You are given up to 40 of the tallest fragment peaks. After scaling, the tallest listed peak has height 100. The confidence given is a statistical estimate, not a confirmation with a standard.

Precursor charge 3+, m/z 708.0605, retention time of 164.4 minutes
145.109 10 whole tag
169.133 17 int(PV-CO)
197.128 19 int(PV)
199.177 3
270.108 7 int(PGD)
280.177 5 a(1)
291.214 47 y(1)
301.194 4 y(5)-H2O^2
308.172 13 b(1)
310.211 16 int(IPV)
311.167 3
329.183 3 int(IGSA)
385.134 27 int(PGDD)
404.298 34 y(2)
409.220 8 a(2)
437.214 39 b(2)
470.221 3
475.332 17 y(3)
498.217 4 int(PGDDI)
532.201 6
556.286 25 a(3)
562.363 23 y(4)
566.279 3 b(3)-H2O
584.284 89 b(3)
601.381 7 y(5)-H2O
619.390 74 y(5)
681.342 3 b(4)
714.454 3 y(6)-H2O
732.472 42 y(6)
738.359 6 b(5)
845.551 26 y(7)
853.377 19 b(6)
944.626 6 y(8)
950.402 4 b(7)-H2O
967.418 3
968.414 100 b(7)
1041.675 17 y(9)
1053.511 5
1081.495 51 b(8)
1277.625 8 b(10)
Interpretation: [iTRAQ4plex]-YEFPGDDIPVIIGSALK[iTRAQ4plex]
Conf.: 99%
Modified residues: an iTRAQ 4-plex tag on the N-terminus and an iTRAQ 4-plex tag on K17
Mass error: -0.2 ppm
Matched intensity: 97%
Cleavages seen: 16 of 16
From protein: Elongation factor Tu (tuf, A0A179BLI9)
Residues: 161-177
Protein's organism: Acidithiobacillus ferrooxidans
Observed mass: 2121.160 Da
Order not shown by the fragments: none

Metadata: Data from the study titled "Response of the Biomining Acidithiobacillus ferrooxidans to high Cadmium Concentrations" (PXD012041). The sample material stems from Acidithiobacillus ferrooxidans ATCC 53993. The sample: strain: ATCC 53993; material: cells; itraq mix: control (114), adapted to 100 mM CdSO4 (115), 60 min shock in 75 mM CdSO4 (116). For digestion, trypsin was used. Measured on TripleTOF 5600.